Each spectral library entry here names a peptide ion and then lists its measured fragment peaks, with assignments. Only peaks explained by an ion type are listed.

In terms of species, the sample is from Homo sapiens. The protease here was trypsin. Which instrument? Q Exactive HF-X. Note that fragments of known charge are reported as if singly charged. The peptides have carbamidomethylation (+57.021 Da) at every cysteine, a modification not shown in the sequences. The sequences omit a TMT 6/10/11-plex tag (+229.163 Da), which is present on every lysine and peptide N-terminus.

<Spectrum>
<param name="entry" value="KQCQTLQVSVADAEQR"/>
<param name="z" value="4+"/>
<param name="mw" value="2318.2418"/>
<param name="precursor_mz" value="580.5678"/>
<mass>1104.624 1345.767 1217.708 689.321 1086.613 1003.577 503.257 230.170 1513.854 618.285 1076.627 875.422 303.178 1189.715 175.119 1317.774 788.390 975.581 159.113 875.517 101.071 1199.695 715.488 286.151 1531.866 187.108 974.490 432.220 158.092</mass>
<rel>1000 804 613 381 353 320 311 224 221 218 192 187 172 172 169 162 127 113 108 96 91 67 67 65 55 55 51 42 37</rel>
<label>"b5" "b7" "b6" "y6" "b5-H2O" "b4" "y4" "cleaved tag" "b9-H2O" "y5" "a5" "y8" "y2" "a6" "y1" "a7" "y7" "a4" "internal VS-CO" "b3" "immonium Q" "b6-H2O" "b2" "y2-NH3" "b9" "internal VS" "y9" "y3" "y1-NH3"</label>
</Spectrum>
ID confidence: near certain

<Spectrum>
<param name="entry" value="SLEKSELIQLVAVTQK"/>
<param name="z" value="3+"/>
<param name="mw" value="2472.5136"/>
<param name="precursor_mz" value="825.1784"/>
<mass>1486.889 230.170 1245.748 1599.974 1358.831 1132.663 775.488 605.382 376.276 874.557 1699.043 704.451 1770.079 1458.895 504.335 987.641 1330.835 1104.668 1115.701 101.071 1571.976 242.150 344.213</mass>
<rel>1000 595 519 505 487 410 332 330 325 217 211 187 148 129 99 96 85 80 66 59 58 53 39</rel>
<label>"b9" "cleaved tag" "b7" "b10" "b8" "b6" "y5" "y3" "y1" "y6" "b11" "y4" "b12" "a9" "y2" "y7" "a8" "a6" "y8" "immonium Q" "a10" "internal IQ" "y4-NH3 2+"</label>
</Spectrum>
ID confidence: near certain

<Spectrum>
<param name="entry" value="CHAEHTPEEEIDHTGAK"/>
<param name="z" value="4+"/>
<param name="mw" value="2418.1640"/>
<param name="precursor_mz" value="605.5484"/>
<mass>110.071 504.336 727.340 230.170 376.276 864.400 836.404 527.260 598.299 1659.727 724.431 447.313 742.442 485.188 1454.734 947.435 1436.724 499.265 965.447 937.451 356.145 1449.627 587.371 1431.613 857.469 102.055</mass>
<rel>1000 335 331 322 291 250 195 170 138 124 106 97 97 97 95 92 73 72 67 60 60 59 59 58 56 54</rel>
<label>"immonium H" "y3" "b4" "cleaved tag" "y1" "b5" "a5" "b2" "b3" "b12-H2O" "y5-H2O" "y2" "y5" "internal PEEE" "y11" "b6-H2O" "y11-H2O" "a2" "b6" "a6" "internal PEE" "b10" "y4-H2O" "b10-H2O" "y6" "immonium E"</label>
</Spectrum>
ID confidence: near certain